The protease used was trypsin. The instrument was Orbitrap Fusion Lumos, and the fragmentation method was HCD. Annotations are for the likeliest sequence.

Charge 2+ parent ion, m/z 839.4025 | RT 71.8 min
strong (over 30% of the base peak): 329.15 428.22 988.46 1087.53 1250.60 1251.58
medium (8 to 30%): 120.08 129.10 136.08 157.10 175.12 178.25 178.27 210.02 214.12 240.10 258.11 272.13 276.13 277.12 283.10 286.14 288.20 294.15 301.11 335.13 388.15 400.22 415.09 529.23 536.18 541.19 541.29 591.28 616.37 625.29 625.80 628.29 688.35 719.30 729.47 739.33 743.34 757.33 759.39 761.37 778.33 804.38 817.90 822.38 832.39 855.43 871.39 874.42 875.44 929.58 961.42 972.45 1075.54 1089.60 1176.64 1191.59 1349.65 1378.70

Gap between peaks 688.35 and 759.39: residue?
Between the peaks lies a gap of 71.04, matching alanine (A), for which the residue mass is 71.04.

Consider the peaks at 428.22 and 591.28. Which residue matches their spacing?
The gap comes to 163.06. The residue that fits is tyrosine (Y), residue mass 163.06.

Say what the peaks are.
120.08: imm F; 129.10: a1; 136.08: imm Y; 157.10: b1; 175.12: y1; 214.12: b2; 272.13: int. GDV; 276.13: int. AFG; 301.11: int. NDA; 329.15: b3; 428.22: b4; 541.29: y5; 591.28: b5; 625.80: y11++; 688.35: y6; 743.34: b14-H2O++; 759.39: y7; 874.42: y8; 972.45: b9-H2O; 988.46: y9; 1087.53: y10; 1250.60: y11; 1349.65: y12

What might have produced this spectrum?
[+43.0058]-LGDVYVNDAFGTAHR (prob. 0.90)

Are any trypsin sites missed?
The peptide contains none.

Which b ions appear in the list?
b1, b2, b3, b4 and b5.

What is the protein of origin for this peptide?
Phosphoglycerate kinase 1 (Pgk1, P09411), residues 157 to 171 (shared; other genes: 1).

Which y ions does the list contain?
y1, y5, y6, y7, y8, y9, y10, y11 and y12.